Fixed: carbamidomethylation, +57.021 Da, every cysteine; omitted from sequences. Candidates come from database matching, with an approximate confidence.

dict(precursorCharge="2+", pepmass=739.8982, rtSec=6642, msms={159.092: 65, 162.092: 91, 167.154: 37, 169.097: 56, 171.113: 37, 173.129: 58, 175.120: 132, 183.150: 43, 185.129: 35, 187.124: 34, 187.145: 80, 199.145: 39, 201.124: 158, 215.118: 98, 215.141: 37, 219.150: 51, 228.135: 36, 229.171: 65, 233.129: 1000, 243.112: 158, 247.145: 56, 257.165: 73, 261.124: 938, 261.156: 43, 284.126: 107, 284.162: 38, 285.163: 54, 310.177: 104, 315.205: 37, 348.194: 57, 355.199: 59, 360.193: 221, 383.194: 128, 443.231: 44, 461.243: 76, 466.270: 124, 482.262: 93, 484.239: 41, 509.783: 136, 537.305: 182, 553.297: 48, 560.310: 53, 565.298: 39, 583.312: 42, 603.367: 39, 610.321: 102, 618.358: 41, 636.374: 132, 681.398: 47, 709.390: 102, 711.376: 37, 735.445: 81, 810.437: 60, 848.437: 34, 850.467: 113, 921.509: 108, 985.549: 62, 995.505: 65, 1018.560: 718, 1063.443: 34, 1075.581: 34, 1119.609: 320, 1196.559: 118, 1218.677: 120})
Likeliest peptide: (ac)-AFVTPADVVAGVYK
P(correct): 80%
Also possible: -
Observed mass: 1477.782 Da
Annotation:
ion	m/z
y2	310.177
y4	466.270
y5	537.305
y6	636.374
y7	735.445
y8	850.467
y9	921.509
y10	1018.560
y10++	509.783
y11	1119.609
y11++	560.310
y12	1218.677
b2	261.124
b3	360.193
b4	461.243
b2-H2O	243.112
b4-H2O	443.231
a2	233.129
int PA	169.097
int VA	171.113
int VT-CO	173.129
int VV	199.145
int VT	201.124
int FV-CO	219.150
int VAG	228.135
int FV	247.145
int PAD	284.126
int FVT	348.194
int PADV	383.194
int PADVV	482.262
int PADVVA	553.297

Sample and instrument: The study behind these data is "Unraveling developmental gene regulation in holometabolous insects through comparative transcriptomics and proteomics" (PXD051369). The sample comes from Bombyx mori. Conditions of this sample: material: whole animal; time: pupa, day 3 post-pupation; stage: pupa. For digestion, trypsin was used. Acquisition details: instrument Orbitrap Exploris 480, fragmentation HCD.